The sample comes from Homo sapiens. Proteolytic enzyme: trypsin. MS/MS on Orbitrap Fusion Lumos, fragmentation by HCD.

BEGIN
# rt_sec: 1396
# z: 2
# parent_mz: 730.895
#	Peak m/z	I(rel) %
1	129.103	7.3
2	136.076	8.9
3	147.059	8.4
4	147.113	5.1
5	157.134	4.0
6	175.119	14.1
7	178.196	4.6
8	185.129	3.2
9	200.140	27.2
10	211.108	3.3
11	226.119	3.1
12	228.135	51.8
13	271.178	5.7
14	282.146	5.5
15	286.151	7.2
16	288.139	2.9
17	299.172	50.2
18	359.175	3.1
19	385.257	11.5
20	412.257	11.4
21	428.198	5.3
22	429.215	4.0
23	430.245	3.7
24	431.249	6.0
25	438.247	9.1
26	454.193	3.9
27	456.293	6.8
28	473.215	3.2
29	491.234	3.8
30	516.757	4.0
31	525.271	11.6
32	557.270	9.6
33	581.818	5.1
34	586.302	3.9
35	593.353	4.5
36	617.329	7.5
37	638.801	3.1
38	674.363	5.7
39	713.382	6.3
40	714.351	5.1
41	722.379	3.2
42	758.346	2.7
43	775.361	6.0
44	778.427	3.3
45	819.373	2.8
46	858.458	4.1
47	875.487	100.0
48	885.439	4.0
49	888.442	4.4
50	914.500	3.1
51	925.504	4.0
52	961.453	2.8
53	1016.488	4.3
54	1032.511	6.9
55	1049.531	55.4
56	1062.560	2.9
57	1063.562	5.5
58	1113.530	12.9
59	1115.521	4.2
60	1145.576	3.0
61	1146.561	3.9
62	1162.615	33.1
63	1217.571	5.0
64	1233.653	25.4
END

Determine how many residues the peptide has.
The peptide is 13 residues long.

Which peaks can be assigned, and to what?
y1 at 175.119 | y3 at 385.257 | y4 at 456.293 | y5 at 593.353 | y7 at 778.427 | y8 at 875.487 | y8²⁺ at 438.247 | y9 at 1049.531 | y9²⁺ at 525.271 | y10 at 1162.615 | y10²⁺ at 581.818 | y11 at 1233.653 | y11²⁺ at 617.329 | b2 at 228.135 | b3 at 299.172 | b4 at 412.257 | b5 at 586.302 | y8-NH3 at 858.458 | y9-NH3 at 1032.511 | y9-NH3²⁺ at 516.757 | b2-NH3 at 211.108 | b3-NH3 at 282.146 | a2 at 200.140 | a3 at 271.178 | prec-NH3²⁺ at 722.379 | int LA-CO at 157.134 | int LA at 185.129 | int LC[Propionamide] at 288.139 | int ALC[Propionamide] at 359.175 | int PANHA at 491.234

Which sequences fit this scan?
NLALC[Propionamide]PANHAPLR (good, 90%)

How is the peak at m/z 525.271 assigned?
The signal at m/z 525.271 is annotated y9²⁺: the last 9 residues (CPANHAPLR), charge 2+.